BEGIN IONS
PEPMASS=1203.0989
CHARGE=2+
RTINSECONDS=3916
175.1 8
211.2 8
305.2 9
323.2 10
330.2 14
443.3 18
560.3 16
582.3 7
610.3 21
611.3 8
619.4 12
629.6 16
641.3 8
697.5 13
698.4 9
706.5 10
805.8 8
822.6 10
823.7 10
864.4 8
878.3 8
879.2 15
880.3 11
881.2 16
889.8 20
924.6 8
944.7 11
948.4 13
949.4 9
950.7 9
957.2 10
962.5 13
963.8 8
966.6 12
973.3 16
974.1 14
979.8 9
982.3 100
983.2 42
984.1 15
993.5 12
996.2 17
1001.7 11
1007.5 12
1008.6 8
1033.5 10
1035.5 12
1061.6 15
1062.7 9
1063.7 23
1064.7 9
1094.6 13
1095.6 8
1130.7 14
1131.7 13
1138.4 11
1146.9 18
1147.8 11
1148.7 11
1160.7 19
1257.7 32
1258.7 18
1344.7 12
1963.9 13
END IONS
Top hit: IPMTPTSSFVSPPPPTASPHSNR
Posterior probability: 0.99
Mods: none; Cleavages seen: 13 of 22; Source protein: Interferon regulatory factor 2-binding protein 2 (IRF2BP2, Q7Z5L9); Position in protein: 389-411; Taxon: Homo sapiens
Ion assignments:
m/z 175.1: y(1)
m/z 211.2: b(2)
m/z 443.3: b(4)
m/z 610.3: y(5)
m/z 611.3: y(5)+i
m/z 629.6: y(12)(2+)
m/z 641.3: b(6)
m/z 697.5: y(6)
m/z 924.6: y(18)-H2O(2+)
m/z 944.7: b(9)-H2O
m/z 962.5: b(9)
m/z 966.6: y(9)
m/z 973.3: y(19)-H2O(2+)
m/z 982.3: y(19)(2+)
m/z 1061.6: b(10)
m/z 1062.7: b(10)+i
m/z 1063.7: y(10)
m/z 1064.7: y(10)+i
m/z 1130.7: b(11)-H2O
m/z 1146.9: y(22)(2+)
m/z 1148.7: b(11)
m/z 1160.7: y(11)
m/z 1257.7: y(12)
m/z 1258.7: y(12)+i
m/z 1344.7: y(13)

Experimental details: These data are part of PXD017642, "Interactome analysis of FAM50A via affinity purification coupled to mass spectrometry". Sample organism: Homo sapiens. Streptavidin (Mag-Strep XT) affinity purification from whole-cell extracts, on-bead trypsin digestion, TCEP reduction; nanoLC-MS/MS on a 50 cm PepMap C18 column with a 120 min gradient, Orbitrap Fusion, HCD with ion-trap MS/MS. Proteolytic enzyme: trypsin. The spectra come from Orbitrap Fusion, and fragmentation was by HCD. The fragment scans are low resolution (about ±0.5 m/z).